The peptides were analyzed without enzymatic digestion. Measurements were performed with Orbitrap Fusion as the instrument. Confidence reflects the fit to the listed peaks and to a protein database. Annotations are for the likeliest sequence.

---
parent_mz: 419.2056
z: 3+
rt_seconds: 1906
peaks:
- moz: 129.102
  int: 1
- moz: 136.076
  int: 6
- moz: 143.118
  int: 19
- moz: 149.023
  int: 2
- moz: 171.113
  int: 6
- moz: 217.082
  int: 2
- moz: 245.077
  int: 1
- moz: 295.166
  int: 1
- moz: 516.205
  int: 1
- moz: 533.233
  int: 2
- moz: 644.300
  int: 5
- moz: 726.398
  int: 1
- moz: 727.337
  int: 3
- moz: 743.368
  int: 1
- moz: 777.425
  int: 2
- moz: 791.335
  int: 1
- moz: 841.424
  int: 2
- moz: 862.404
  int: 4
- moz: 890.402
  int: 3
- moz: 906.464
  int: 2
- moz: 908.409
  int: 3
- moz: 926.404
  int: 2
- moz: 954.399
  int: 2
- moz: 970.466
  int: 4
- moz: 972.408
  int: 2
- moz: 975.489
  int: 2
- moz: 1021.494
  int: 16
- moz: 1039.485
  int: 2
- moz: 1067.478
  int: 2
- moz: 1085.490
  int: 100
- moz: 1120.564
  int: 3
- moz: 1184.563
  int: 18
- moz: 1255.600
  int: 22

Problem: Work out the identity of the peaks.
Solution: y(2) 295.17 | y(5) 726.40 | y(6) 841.42 | y(7) 970.47 | y(8) 1085.49 | y(9) 1184.56 | b(2) 171.11 | y(6)-CH4SO 777.43 | y(7)-CH4SO 906.46 | y(8)-CH4SO 1021.49 | y(8)-H2O 1067.48 | y(9)-CH4SO 1120.56 | a(2) 143.12 | precursor 1255.60 | DE-CO internal 217.08 | DE internal 245.08 | DEDR internal 516.21 | imm(Y) 136.08

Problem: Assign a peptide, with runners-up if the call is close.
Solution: AVDEDRKM[+15.9949]YL
Posterior probability: 99%
Next best: -

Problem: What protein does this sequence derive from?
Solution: Cullin-2 (CUL2, Q13617), residues 671 to 680.